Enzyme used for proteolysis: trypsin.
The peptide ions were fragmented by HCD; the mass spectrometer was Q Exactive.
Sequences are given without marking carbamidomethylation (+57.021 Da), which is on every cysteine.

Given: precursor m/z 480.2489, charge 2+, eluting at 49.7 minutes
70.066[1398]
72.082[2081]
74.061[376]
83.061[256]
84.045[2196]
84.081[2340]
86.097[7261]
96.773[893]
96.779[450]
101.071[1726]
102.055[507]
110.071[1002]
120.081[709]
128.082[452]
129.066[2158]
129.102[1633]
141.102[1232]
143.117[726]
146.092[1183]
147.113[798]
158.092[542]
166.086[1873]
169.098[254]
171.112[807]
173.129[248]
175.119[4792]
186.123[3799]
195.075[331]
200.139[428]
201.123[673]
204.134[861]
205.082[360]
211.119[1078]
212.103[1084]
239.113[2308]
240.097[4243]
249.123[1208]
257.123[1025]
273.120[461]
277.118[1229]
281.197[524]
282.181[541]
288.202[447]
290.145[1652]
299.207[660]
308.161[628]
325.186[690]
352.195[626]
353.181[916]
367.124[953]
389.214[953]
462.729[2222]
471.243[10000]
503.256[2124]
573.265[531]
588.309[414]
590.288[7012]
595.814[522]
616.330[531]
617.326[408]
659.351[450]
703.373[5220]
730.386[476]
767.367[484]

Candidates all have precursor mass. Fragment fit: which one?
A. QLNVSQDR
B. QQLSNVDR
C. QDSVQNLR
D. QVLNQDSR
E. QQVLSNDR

(B)
Matched b and y ions by option: 2 for A, 7 for B, 2 for C, 1 for D and 5 for E.

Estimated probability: 99%
Assigned peaks: y1 +R = 175.12, y2 +D = 290.15, y3 +V = 389.21, y4 +N = 503.26, y5 +S = 590.29, y6 +L = 703.37, b2 +QQ = 257.12, y1-NH3 = 158.09, y2-NH3 = 273.12, y5-NH3 = 573.27, b2-H2O = 239.11, b2-NH3 = 240.10, b3-NH3 = 353.18, b7-H2O = 767.37, a1 = 101.07, prec-H2O^2+ = 471.24, int. LS-CO = 173.13, int. LS = 201.12, immonium V = 72.08, immonium Q-NH3 = 84.05, immonium L/I = 86.10